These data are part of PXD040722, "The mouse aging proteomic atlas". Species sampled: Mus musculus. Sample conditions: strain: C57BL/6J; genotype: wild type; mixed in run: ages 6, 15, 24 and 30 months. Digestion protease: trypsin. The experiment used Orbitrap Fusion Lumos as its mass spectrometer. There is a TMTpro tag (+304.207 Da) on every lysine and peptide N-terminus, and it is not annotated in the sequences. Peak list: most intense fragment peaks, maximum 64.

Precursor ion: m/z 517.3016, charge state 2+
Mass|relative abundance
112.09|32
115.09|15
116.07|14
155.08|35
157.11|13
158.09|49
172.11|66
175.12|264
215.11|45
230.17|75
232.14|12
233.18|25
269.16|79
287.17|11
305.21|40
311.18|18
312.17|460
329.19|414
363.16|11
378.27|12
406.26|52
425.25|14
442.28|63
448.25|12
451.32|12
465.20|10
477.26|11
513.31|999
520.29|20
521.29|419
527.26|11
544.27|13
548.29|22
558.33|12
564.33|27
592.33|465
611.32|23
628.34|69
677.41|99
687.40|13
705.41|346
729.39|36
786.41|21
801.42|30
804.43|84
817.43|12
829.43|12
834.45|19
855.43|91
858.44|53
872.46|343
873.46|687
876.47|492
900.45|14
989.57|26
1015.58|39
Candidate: TDAIPGR (confidence 0.99)
Modifications: only the fixed ones | Precursor error: -0.2 ppm | Matched intensity: 63% | Measured neutral mass: 1032.589 Da | Residues the ladder does not order: none
Fragment assignments: 112.09 is imm R-NH3, 155.08 is internal-PG, 157.11 is y1-H2O, 158.09 is y1-NH3, 175.12 is y1, 215.11 is y2-NH3, 232.14 is y2, 305.21 is whole tag, 311.18 is y3-H2O, 312.17 is y3-NH3, 329.19 is y3, 378.27 is a1, 406.26 is b1, 425.25 is y4-NH3, 442.28 is y4, 513.31 is y5, 521.29 is b2, 564.33 is a3, 592.33 is b3, 611.32 is y6-NH3, 628.34 is y6, 677.41 is a4, 687.40 is b4-H2O, 705.41 is b4